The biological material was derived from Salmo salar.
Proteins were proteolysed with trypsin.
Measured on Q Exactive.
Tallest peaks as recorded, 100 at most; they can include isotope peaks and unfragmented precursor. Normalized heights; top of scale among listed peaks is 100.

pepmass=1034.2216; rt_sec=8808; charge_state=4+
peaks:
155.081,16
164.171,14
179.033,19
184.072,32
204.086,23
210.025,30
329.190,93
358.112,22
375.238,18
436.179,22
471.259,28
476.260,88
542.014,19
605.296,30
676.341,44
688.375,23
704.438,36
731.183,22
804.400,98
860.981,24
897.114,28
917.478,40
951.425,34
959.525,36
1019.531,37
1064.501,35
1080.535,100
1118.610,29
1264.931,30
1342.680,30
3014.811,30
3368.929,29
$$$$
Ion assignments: 329.19 (y3); 605.30 (y5); 676.34 (y6); 804.40 (y7); 917.48 (y8); 1080.54 (y9); 1342.68 (y11); 476.26 (b4); 951.43 (b8); 1064.50 (b9); 155.08 (int. GP); 436.18 (int. YTGN)
Putative IDs:
  YQALM(+15.99)DVNILEGPDFFDEDYTGNQYVYLQAEFPGR - probable
Modifications: oxidation on M5; Molecular formula: C188H265N43O61S; Matched intensity: 54%; Protein match: Complement C3 isoform X1 (LOC106564830, A0A1S3L7F1); Species: Salmo salar; Order not shown by the fragments: Y1-L4, M5-N8, L10-Q24, Y25-V26, E31-F32, P33-R35